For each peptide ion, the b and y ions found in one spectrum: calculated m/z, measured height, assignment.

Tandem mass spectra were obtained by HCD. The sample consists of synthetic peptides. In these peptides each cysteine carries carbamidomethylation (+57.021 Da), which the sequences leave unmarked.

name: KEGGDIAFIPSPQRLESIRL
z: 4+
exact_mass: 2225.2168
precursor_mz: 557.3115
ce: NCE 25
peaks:
add_peak(132.102, 1.5) y1
add_peak(336.172, 1.3) b7++
add_peak(371.224, 0.4) y9+++
add_peak(409.706, 4.5) b8++
add_peak(432.586, 21.9) y11+++
add_peak(466.248, 1.9) b9++
add_peak(470.281, 2.1) y12+++
add_peak(487.215, 0.6) b5
add_peak(488.319, 0.4) y4
add_peak(556.333, 4.3) y9++
add_peak(599.849, 2.2) y10++
add_peak(600.299, 2.2) b6
add_peak(648.375, 100.0) y11++
add_peak(671.336, 10.3) b7
add_peak(699.048, 0.5) b19+++
add_peak(704.917, 2.8) y12++
add_peak(778.451, 3.7) y13++
add_peak(813.970, 0.4) y14++
add_peak(818.404, 24.8) b8
add_peak(931.488, 4.9) b9
$$$$

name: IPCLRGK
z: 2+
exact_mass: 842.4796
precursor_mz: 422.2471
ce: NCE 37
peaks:
add_peak(147.113, 0.7) y1
add_peak(204.134, 2.0) y2
add_peak(211.144, 1.7) b2
add_peak(317.179, 5.0) y5++
add_peak(349.194, 0.2) b6++
add_peak(360.235, 4.1) y3
add_peak(365.705, 74.1) y6++
add_peak(371.175, 2.5) b3
add_peak(473.319, 27.3) y4
add_peak(633.350, 100.0) y5
add_peak(730.403, 55.5) y6
$$$$

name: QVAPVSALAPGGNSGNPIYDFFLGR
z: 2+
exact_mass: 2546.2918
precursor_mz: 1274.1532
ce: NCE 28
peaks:
add_peak(175.119, 7.0) y1
add_peak(232.140, 12.9) y2
add_peak(299.171, 17.4) b3
add_peak(345.224, 7.9) y3
add_peak(396.224, 3.2) b4
add_peak(492.293, 7.3) y4
add_peak(495.293, 5.0) b5
add_peak(582.325, 4.1) b6
add_peak(639.361, 21.9) y5
add_peak(653.362, 14.6) b7
add_peak(754.388, 11.2) y6
add_peak(766.446, 24.5) b8
add_peak(837.483, 54.8) b9
add_peak(855.915, 10.3) y16++
add_peak(891.434, 5.4) y17++
add_peak(917.452, 12.7) y7
add_peak(1125.071, 26.4) y22++
add_peak(1127.588, 21.5) y9
add_peak(1298.653, 4.0) y11
add_peak(1613.771, 4.3) y15
add_peak(1710.823, 100.0) y16
add_peak(1781.861, 21.5) y17
add_peak(1894.945, 6.9) y18
$$$$

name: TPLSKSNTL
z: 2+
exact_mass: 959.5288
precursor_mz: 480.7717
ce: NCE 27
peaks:
add_peak(132.102, 7.5) y1
add_peak(199.108, 18.8) b2
add_peak(233.150, 6.6) y2
add_peak(312.192, 7.0) b3
add_peak(364.701, 4.6) b7++
add_peak(381.721, 2.3) y7++
add_peak(399.224, 2.4) b4
add_peak(415.224, 5.8) b8++
add_peak(430.248, 100.0) y8++
add_peak(434.225, 1.0) y4
add_peak(527.319, 1.5) b5
add_peak(562.320, 6.2) y5
add_peak(649.352, 38.0) y6
add_peak(728.394, 4.9) b7
add_peak(762.436, 37.7) y7
add_peak(829.441, 4.7) b8
add_peak(859.488, 9.0) y8
$$$$

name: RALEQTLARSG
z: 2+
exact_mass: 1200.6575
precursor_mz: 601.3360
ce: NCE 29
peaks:
add_peak(163.071, 20.4) y2
add_peak(319.172, 5.7) y3
add_peak(341.230, 5.7) b3
add_peak(350.193, 9.7) b6++
add_peak(390.210, 5.9) y4
add_peak(406.735, 6.0) b7++
add_peak(470.272, 34.1) b4
add_peak(503.294, 6.4) y5
add_peak(520.304, 100.0) b9++
add_peak(563.820, 23.8) b10++
add_peak(598.331, 13.2) b5
add_peak(604.341, 9.7) y6
add_peak(699.378, 25.8) b6
add_peak(732.400, 36.1) y7
add_peak(812.462, 29.6) b7
add_peak(883.500, 22.5) b8
add_peak(974.527, 13.1) y9
add_peak(1045.564, 27.6) y10
$$$$

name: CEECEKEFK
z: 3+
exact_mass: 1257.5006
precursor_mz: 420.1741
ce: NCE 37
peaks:
add_peak(147.113, 100.0) y1
add_peak(276.163, 18.2) y4++
add_peak(290.081, 38.4) b2
add_peak(294.181, 66.8) y2
add_peak(419.123, 11.0) b3
add_peak(423.224, 18.5) y3
add_peak(551.319, 24.5) y4
add_peak(680.361, 11.1) y5
$$$$

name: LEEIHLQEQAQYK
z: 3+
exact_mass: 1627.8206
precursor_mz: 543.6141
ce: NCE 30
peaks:
add_peak(147.113, 24.3) y1
add_peak(243.134, 70.4) b2
add_peak(310.176, 45.1) y2
add_peak(372.177, 11.0) b3
add_peak(438.235, 11.3) y3
add_peak(509.272, 26.6) y4
add_peak(572.791, 100.0) y9++
add_peak(622.320, 20.4) b5
add_peak(629.333, 22.6) y10++
add_peak(637.330, 17.3) y5
add_peak(693.854, 57.0) y11++
add_peak(735.404, 3.5) b6
add_peak(758.376, 88.5) y12++
add_peak(766.373, 30.8) y6
add_peak(894.432, 48.1) y7
add_peak(1007.516, 56.9) y8
add_peak(1144.575, 11.9) y9
$$$$

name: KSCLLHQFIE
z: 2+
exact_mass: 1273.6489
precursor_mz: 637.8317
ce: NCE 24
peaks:
add_peak(148.060, 10.2) y1
add_peak(216.134, 1.8) b2
add_peak(261.145, 11.8) y2
add_peak(370.200, 0.9) b6++
add_peak(376.165, 1.0) b3
add_peak(408.213, 4.8) y3
add_peak(434.229, 25.4) b7++
add_peak(489.249, 2.7) b4
add_peak(507.763, 71.0) b8++
add_peak(536.271, 5.7) y4
add_peak(564.305, 100.0) b9++
add_peak(602.333, 8.2) b5
add_peak(673.330, 10.6) y5
add_peak(739.392, 15.2) b6
add_peak(786.414, 2.9) y6
add_peak(867.451, 9.9) b7
add_peak(899.499, 1.5) y7
add_peak(1014.519, 9.7) b8
add_peak(1059.529, 2.5) y8
add_peak(1146.561, 7.4) y9
$$$$

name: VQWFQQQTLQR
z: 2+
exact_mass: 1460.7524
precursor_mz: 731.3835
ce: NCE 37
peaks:
add_peak(175.119, 27.8) y1
add_peak(228.134, 92.4) b2
add_peak(303.178, 17.1) y2
add_peak(414.214, 15.5) b3
add_peak(416.262, 16.2) y3
add_peak(517.309, 27.6) y4
add_peak(561.282, 3.6) b4
add_peak(645.368, 31.4) y5
add_peak(773.426, 49.0) y6
add_peak(901.485, 75.0) y7
add_peak(1048.553, 93.6) y8
add_peak(1234.633, 100.0) y9
$$$$

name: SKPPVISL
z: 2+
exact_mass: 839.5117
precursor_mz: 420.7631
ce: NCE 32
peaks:
add_peak(132.102, 58.6) y1
add_peak(205.624, 0.7) b4++
add_peak(216.134, 28.9) b2
add_peak(219.134, 100.0) y2
add_peak(255.158, 0.6) b5++
add_peak(313.187, 2.9) b3
add_peak(332.218, 4.9) y3
add_peak(355.216, 0.5) b7++
add_peak(410.240, 4.5) b4
add_peak(509.308, 36.2) b5
add_peak(528.339, 8.1) y5
add_peak(622.392, 26.6) b6
add_peak(625.392, 74.7) y6
add_peak(709.424, 6.8) b7
$$$$

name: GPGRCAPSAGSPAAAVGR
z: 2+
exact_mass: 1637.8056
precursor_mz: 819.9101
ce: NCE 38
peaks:
add_peak(155.081, 12.8) b2
add_peak(175.119, 30.2) y1
add_peak(212.103, 4.6) b3
add_peak(232.140, 14.3) y2
add_peak(331.209, 11.6) y3
add_peak(368.204, 26.2) b4
add_peak(402.246, 4.7) y4
add_peak(473.283, 5.0) y5
add_peak(499.727, 4.7) b11++
add_peak(528.235, 7.0) b5
add_peak(583.772, 14.5) b13++
add_peak(599.272, 12.4) b6
add_peak(619.291, 6.6) b14++
add_peak(641.373, 19.3) y7
add_peak(654.809, 3.8) b15++
add_peak(728.405, 3.7) y8
add_peak(742.873, 5.0) y16++
add_peak(785.426, 15.4) y9
add_peak(791.399, 4.2) y17++
add_peak(854.394, 12.4) b9
add_peak(856.464, 11.3) y10
add_peak(911.415, 4.1) b10
add_peak(943.496, 11.7) y11
add_peak(998.447, 21.5) b11
add_peak(1040.548, 100.0) y12
add_peak(1111.585, 30.6) y13
add_peak(1271.616, 35.9) y14
add_peak(1464.701, 3.9) b17
$$$$

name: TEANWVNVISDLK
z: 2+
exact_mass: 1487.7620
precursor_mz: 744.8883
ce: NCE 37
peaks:
add_peak(147.113, 25.0) y1
add_peak(231.098, 100.0) b2
add_peak(260.197, 43.7) y2
add_peak(302.135, 24.2) b3
add_peak(375.224, 15.0) y3
add_peak(416.178, 10.6) b4
add_peak(462.256, 54.9) y4
add_peak(575.340, 44.8) y5
add_peak(602.257, 7.8) b5
add_peak(674.408, 17.9) y6
add_peak(788.451, 60.2) y7
add_peak(887.520, 53.0) y8
add_peak(1073.599, 18.5) y9
add_peak(1187.642, 9.5) y10
add_peak(1258.679, 12.0) y11
$$$$

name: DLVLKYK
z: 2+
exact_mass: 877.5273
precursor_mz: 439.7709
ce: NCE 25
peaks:
add_peak(147.113, 14.4) y1
add_peak(229.118, 79.3) b2
add_peak(310.176, 23.2) y2
add_peak(325.715, 20.1) y5++
add_peak(328.187, 22.7) b3
add_peak(382.257, 15.9) y6++
add_peak(438.271, 20.9) y3
add_peak(441.271, 3.0) b4
add_peak(551.355, 75.9) y4
add_peak(650.424, 100.0) y5
add_peak(732.429, 4.5) b6
$$$$